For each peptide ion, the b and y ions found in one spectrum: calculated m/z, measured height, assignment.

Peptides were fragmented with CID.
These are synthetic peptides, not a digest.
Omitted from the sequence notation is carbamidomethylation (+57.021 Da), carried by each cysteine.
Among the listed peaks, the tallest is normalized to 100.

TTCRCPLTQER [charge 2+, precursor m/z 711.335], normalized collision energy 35
304.162	7	y2+
432.220	15	y3+
519.234	26	b4+
530.272	11	y8++
533.268	33	y4+
610.287	22	y9++
624.279	7	b10++
646.352	15	y5+
660.811	19	y10++
679.265	37	b5+
743.405	100	y6+
776.318	4	b6+
889.402	48	b7+
903.435	85	y7+
990.450	19	b8+
1118.508	19	b9+
1219.567	11	y9+
1247.551	67	b10+

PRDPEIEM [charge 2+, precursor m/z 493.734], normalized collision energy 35
150.058	11	y1+
254.161	4	b2+
279.101	12	y2+
298.145	2	b5++
354.687	15	b6++
369.188	8	b3+
392.185	5	y3+
419.209	100	b7++
466.241	5	b4+
595.283	24	b5+
618.280	5	y5+
708.367	85	b6+
733.307	1	y6+
837.410	63	b7+

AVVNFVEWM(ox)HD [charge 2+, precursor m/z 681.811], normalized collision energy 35
270.181	8	b3+
271.104	10	y2+
367.134	3	y5++
384.224	7	b4+
416.668	3	y6++
418.139	18	y3+
490.203	4	y7++
531.293	40	b5+
547.224	13	y8++
596.758	55	y9++
604.218	77	y4+
615.292	14	b10++
630.361	40	b6+
646.292	8	y10++
733.261	100	y5+
759.404	31	b7+
832.329	99	y6+
945.483	10	b8+
979.398	42	y7+
1092.518	8	b9+
1093.441	59	y8+
1192.509	25	y9+

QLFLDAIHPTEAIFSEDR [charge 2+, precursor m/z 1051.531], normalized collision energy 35
389.218	2	b3+
502.302	1	b4+
506.221	3	y4+
582.780	2	y10++
617.329	3	b5+
651.310	4	y11++
653.289	8	y5+
668.848	1	b12++
688.366	6	b6+
707.852	1	y12++
725.390	2	b13++
743.370	24	y13++
766.373	5	y6+
798.925	2	b14++
800.884	4	y14++
801.451	10	b7+
837.410	11	y7+
842.441	2	b15++
857.426	6	y15++
906.962	2	b16++
930.960	7	y16++
938.509	25	b8+
964.475	3	b17++
966.453	12	y8+
987.502	11	y17++
1035.562	7	b9+
1067.500	4	y9+
1136.610	3	b10+
1164.553	100	y10+
1265.652	4	b11+
1301.612	67	y11+
1336.690	1	b12+
1414.696	13	y12+
1449.774	2	b13+
1485.733	12	y13+
1600.760	3	y14+
1812.917	1	b16+
1927.944	1	b17+

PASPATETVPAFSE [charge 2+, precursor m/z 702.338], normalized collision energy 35
235.092	3	y2+
382.161	1	y3+
424.219	1	b5+
525.267	3	b6+
550.251	100	y5+
649.319	8	y6+
654.309	5	b7+
750.367	4	y7+
755.357	8	b8+
854.425	96	b9+
879.409	3	y8+
980.457	1	y9+
1022.515	4	b11+
1148.547	3	y11+
1169.584	10	b12+

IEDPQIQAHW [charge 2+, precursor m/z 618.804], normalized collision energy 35
205.097	4	y1+
243.134	35	b2+
342.156	14	y2+
358.161	47	b3+
391.701	2	y6++
413.193	18	y3+
440.227	32	y7++
455.214	2	b4+
497.741	65	y8++
516.759	13	b9++
541.252	46	y4+
562.262	7	y9++
583.272	12	b5+
654.336	19	y5+
696.356	41	b6+
782.394	6	y6+
824.415	15	b7+
879.447	100	y7+
895.452	10	b8+
994.474	99	y8+
1032.511	5	b9+
1123.517	5	y9+

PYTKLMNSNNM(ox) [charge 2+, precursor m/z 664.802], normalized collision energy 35
261.123	14	b2+
280.096	16	y2+
362.171	15	b3+
394.139	11	y3+
424.720	10	b7++
468.236	3	b8++
481.171	34	y4+
484.220	3	y8++
490.266	23	b4+
525.258	7	b9++
534.744	8	y9++
582.279	45	b10++
595.214	63	y5+
603.350	36	b5+
616.276	11	y10++
726.255	30	y6+
734.391	100	b6+
839.339	23	y7+
848.433	60	b7+
935.466	18	b8+
967.434	14	y8+
1049.508	21	b9+
1068.481	48	y9+
1163.551	32	b10+
1231.545	5	y10+

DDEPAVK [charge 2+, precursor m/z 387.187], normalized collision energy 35
147.113	27	y1+
231.061	55	b2+
246.181	5	y2+
272.160	2	y5++
317.218	3	y3+
329.674	7	y6++
360.104	34	b3+
414.271	70	y4+
528.194	3	b5+
543.314	100	y5+
627.262	36	b6+
658.341	3	y6+

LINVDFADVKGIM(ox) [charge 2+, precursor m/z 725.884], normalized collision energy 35
227.175	5	b2+
279.137	2	y2+
336.159	5	y3+
341.218	19	b3+
440.287	14	b4+
464.254	29	y4+
555.314	17	b5+
558.308	2	b10++
563.322	19	y5+
586.819	3	b11++
612.800	13	y11++
643.361	8	b12++
669.342	15	y12++
678.349	36	y6+
702.382	20	b6+
749.386	43	y7+
773.419	14	b7+
888.446	11	b8+
896.455	50	y8+
987.515	25	b9+
1011.482	100	y9+
1110.550	17	y10+
1115.609	7	b10+
1172.631	5	b11+
1224.593	27	y11+
1285.715	47	b12+